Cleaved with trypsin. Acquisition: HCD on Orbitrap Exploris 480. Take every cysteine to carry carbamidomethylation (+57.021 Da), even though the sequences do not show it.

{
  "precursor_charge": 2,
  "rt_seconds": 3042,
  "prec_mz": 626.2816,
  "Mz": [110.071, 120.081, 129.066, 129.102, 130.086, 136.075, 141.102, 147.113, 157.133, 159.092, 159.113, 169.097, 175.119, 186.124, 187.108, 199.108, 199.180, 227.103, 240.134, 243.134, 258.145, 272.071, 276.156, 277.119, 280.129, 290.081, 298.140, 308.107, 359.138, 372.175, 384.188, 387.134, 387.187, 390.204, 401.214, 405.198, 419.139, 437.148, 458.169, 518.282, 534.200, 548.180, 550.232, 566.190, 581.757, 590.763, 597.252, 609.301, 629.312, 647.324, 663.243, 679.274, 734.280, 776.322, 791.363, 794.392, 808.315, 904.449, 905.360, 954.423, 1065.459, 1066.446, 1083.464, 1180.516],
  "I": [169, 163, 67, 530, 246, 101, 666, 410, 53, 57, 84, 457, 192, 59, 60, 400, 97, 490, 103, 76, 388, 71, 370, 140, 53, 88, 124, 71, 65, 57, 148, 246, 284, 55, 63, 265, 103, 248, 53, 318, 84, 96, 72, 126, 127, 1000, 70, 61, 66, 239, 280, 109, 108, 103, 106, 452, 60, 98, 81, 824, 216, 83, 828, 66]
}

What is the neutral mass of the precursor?
Subtract 1.00728 from the m/z and multiply the result by 2: 1250.549 Da.

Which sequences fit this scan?
APECFEIEEK
Estimated confidence: high, 99%
Other possibilities: n/a

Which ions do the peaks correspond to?
120.081  Imm-F
129.102  y1-H2O
130.086  y1-NH3
141.102  a2
147.113  y1
169.097  b2
199.108  int. PE-CO
227.103  int. PE
243.134  int. EI
258.145  y2-H2O
272.071  int. EC-H2O
276.156  y2
277.119  int. FE
280.129  b3-H2O
290.081  int. EC
298.140  b3
308.107  int. CF
372.175  int. EIE
387.134  int. PEC
387.187  y3-H2O
390.204  int. FEI
405.198  y3
419.139  int. ECF-H2O
437.148  int. ECF
458.169  b4
518.282  y4
534.200  int. PECF
550.232  int. CFEI
566.190  int. ECFE
581.757  y9-H2O^2
590.763  y9^2
629.312  y5-H2O
647.324  y5
663.243  int. PECFE
734.280  b6
776.322  int. PECFEI
794.392  y6
954.423  y7
1065.459  y8-H2O
1066.446  y8-NH3
1083.464  y8
1180.516  y9

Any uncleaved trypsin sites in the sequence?
None present.

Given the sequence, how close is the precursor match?
The m/z calculates to 626.2817, so the error is -0.2 ppm.

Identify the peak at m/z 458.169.
That peak, m/z 458.169, is b4: the first 4 residues (APEC), charge 1+.

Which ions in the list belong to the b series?
b2, b3, b4 and b6.